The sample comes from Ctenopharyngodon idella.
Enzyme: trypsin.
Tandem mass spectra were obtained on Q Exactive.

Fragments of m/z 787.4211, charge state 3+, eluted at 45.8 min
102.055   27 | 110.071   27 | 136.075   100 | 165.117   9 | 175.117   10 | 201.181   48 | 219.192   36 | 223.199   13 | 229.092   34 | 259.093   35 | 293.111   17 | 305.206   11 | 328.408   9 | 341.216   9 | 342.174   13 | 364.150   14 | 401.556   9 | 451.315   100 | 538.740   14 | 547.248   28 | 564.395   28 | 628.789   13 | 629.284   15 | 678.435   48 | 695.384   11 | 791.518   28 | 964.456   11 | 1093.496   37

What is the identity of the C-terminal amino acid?
Lysine [K].

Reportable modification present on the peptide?
Yes. To report: an iTRAQ 8-plex tag on K17.

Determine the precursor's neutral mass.
From (m/z − 1.00728) × 3 we get 2359.241 Da.

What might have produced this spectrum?
NNIQHQTQEYEALLNIK[iTRAQ8plex]
P(correct): 99%
Alternatives: none

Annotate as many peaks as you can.
451.315 y(1), 564.395 y(2), 678.435 y(3), 791.518 y(4), 229.092 b(2), 342.174 b(3), 964.456 b(8), 1093.496 b(9), 547.248 b(9)^2, 628.789 b(10)^2, 538.740 b(9)-NH3^2, 293.111 internal EY, 341.216 internal LLN, 364.150 internal YEA, 102.055 E immonium, 110.071 H immonium, 136.075 Y immonium

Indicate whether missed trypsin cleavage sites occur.
Count: 0.

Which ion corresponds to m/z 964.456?
The peak at m/z 964.456 is the ion b(8), which here means the first 8 residues (NNIQHQTQ), charge 1+.